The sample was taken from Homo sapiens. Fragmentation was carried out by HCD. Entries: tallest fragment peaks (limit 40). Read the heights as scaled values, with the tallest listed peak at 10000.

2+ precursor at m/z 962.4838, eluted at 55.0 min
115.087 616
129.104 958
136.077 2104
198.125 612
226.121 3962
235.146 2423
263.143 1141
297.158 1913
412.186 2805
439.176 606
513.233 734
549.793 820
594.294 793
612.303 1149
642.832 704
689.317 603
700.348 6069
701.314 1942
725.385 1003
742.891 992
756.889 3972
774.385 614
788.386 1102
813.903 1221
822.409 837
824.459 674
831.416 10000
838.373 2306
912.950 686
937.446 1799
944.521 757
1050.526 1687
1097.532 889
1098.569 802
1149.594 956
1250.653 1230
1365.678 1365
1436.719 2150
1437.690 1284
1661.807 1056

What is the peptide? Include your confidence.
VYPQADTVIVHHWDIM (confident)

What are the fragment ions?
Y immonium: 136.08
int PQ-CO: 198.13
int PQ: 226.12
a(2): 235.15
b(2): 263.14
int PQA: 297.16
int PQAD: 412.19
int HWD: 439.18
int PQADT: 513.23
int PQADTV: 612.30
y(5): 701.31
y(13)-NH3++: 774.39
b(14)-H2O++: 822.41
b(14)++: 831.42
y(6): 838.37
y(15)++: 912.95
y(7): 937.45
y(8): 1050.53
y(9): 1149.59
y(10): 1250.65
y(11): 1365.68
y(12): 1436.72
b(14): 1661.81

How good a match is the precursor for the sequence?
Against the calculated m/z of 962.4747, the error is +9.4 ppm.

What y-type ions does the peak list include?
y5, y6, y7, y8, y9, y10, y11, y12 and y15.